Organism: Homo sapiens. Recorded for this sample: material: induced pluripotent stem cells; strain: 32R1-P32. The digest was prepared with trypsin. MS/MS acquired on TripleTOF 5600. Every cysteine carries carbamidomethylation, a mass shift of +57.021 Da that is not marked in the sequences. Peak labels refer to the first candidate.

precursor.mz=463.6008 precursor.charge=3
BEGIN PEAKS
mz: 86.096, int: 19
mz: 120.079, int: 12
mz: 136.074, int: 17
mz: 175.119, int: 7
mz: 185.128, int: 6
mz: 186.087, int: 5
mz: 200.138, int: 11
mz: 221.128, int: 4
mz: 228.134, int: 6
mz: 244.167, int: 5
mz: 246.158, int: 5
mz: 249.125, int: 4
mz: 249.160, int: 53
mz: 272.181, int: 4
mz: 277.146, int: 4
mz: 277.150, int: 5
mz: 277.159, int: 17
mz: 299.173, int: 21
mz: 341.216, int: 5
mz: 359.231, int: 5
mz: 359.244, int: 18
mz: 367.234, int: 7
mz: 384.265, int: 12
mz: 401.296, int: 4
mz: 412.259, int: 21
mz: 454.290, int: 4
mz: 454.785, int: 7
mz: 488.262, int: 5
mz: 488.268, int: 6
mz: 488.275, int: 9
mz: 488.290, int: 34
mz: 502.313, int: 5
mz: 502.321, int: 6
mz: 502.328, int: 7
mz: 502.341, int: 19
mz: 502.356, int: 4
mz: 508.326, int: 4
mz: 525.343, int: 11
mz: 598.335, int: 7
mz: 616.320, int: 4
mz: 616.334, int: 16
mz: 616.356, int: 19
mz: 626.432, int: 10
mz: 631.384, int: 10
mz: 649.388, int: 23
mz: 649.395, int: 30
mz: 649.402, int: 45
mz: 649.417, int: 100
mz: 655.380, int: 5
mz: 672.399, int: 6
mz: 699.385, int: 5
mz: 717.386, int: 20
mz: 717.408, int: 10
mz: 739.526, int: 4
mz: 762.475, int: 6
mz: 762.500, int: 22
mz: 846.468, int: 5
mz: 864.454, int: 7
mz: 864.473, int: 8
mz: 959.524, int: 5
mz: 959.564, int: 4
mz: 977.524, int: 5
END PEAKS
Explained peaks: 175.119 (y1 +R); 246.158 (y2 +A); 359.244 (y3 +L); 488.290 (y4 +E); 616.334 (y5 +Q); 717.386 (y6 +T); 864.454 (y7 +F); 977.524 (y8 +L); 185.128 (b2 +LA); 299.173 (b3 +N); 412.259 (b4 +I); 525.343 (b5 +L); 672.399 (b6 +F); 598.335 (y5-H2O); 699.385 (y6-H2O); 959.524 (y8-H2O); 655.380 (b6-NH3); 341.216 (NIL internal); 86.096 (imm L/I); 120.079 (imm F)
Best candidate: LANILFTQELAR
Confidence: confident
Monoisotopic mass: 1387.7823 Da | Mass error: -1.3 ppm | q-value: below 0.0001 | Protein: Retinol dehydrogenase 11 (RDH11, Q8TC12)